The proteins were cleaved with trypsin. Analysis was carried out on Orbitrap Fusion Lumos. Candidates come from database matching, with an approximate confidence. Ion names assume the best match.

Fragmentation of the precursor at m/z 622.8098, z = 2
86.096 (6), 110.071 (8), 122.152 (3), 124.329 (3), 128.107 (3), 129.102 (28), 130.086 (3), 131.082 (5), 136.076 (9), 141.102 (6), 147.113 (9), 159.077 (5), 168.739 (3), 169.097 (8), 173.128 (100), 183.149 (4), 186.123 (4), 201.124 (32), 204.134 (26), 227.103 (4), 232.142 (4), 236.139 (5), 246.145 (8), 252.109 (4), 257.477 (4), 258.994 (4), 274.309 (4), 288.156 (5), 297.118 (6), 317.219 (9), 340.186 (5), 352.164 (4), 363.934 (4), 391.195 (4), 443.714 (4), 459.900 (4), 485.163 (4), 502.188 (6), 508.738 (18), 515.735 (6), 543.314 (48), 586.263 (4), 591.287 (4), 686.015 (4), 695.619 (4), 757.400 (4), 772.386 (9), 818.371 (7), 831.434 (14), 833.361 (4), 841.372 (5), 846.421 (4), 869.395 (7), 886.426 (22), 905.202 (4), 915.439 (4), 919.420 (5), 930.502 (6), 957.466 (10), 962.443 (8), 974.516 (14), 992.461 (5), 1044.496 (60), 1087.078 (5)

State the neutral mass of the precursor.
The neutral mass is 1243.605 Da, from (m/z − 1.00728) × 2.

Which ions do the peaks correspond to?
| m/z | ion |
|---|---|
| 147.113 | y1 |
| 204.134 | y2 |
| 317.219 | y3 |
| 543.314 | y5 |
| 772.386 | y7 |
| 886.426 | y8 |
| 443.714 | y8++ |
| 957.466 | y9 |
| 1044.496 | y10 |
| 201.124 | b2 |
| 288.156 | b3 |
| 129.102 | y1-H2O |
| 130.086 | y1-NH3 |
| 186.123 | y2-H2O |
| 869.395 | y8-NH3 |
| 173.128 | a2 |
| 131.082 | SA-CO internal |
| 159.077 | SA internal |
| 227.103 | PE internal |
| 340.186 | PEI internal |
| 86.096 | immonium L/I |

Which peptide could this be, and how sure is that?
TVSANNDPEIGK
Chance of being right: 99%

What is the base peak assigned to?
At m/z 173.128 the ion is a2, which denotes the first 2 residues (TV), charge 1+, minus CO.

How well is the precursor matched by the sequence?
Calculated m/z: 622.8095; error: +0.5 ppm.

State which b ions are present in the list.
b2 and b3.

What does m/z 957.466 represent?
Identity of m/z 957.466: y9 - the last 9 residues (ANNDPEIGK), charge 1+.